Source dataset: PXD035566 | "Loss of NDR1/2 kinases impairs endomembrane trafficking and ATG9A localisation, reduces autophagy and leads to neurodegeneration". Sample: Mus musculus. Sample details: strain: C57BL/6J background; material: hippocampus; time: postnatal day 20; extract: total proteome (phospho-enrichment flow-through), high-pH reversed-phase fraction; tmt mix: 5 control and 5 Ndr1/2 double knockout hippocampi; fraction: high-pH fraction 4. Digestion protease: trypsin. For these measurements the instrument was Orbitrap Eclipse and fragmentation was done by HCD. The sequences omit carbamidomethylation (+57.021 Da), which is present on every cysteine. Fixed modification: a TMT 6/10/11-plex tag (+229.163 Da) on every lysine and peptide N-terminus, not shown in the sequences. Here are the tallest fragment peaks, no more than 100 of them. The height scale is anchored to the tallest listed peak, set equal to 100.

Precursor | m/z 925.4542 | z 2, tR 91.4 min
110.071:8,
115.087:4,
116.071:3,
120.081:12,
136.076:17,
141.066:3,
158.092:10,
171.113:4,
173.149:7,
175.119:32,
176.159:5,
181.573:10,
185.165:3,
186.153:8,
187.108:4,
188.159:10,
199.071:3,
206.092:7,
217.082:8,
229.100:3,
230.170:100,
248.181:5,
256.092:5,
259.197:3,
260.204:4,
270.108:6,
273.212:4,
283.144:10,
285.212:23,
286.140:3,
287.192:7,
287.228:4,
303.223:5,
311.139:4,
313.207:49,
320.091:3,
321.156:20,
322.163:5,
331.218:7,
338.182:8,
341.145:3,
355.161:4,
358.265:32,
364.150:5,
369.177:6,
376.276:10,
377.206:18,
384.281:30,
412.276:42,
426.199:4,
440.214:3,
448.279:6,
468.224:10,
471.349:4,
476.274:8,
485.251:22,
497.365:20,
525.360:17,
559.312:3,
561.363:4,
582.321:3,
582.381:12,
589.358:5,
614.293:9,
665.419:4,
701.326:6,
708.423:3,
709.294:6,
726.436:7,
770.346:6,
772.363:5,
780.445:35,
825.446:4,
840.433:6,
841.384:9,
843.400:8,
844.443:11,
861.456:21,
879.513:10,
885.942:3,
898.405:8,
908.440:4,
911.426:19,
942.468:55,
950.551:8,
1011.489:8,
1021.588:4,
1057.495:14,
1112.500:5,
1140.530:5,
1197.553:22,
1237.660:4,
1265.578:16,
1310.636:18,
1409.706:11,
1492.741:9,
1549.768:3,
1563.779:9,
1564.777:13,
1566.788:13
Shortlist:
#1 M(ox)VIGM(ox)DVAASEFYR: 99%
Modifications: oxidation on M1 and oxidation on M5; Formula: C78[13C]4H129N18[15N]O25S2; Monoisotopic mass: 1848.8953 Da; Intensity explained: 47%; Cleavages seen: 12 of 13; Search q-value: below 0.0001; Organism: Mus musculus
Assigned peaks:
  120.081 immonium F
  136.076 immonium Y
  158.092 y(1)-NH3
  175.119 y(1)
  230.170 cleaved tag
  286.140 int DVA
  320.091 int GM(ox)D
  321.156 y(2)-NH3
  338.182 y(2)
  364.150 int SEF
  377.206 b(1)
  412.276 b(2)-CH4SO
  448.279 a(2)
  468.224 y(3)-NH3
  476.274 b(2)
  485.251 y(3)
  525.360 b(3)-CH4SO
  561.363 a(3)
  582.381 b(4)-CH4SO
  589.358 b(3)
  614.293 y(4)
  701.326 y(5)
  772.363 y(6)
  843.400 y(7)
  844.443 b(6)-CH4SO
  908.440 b(6)
  942.468 y(8)
  1057.495 y(9)
  1140.530 y(10)-CH4SO
  1197.553 y(11)-CH4SO
  1310.636 y(12)-CH4SO
  1409.706 y(13)-CH4SO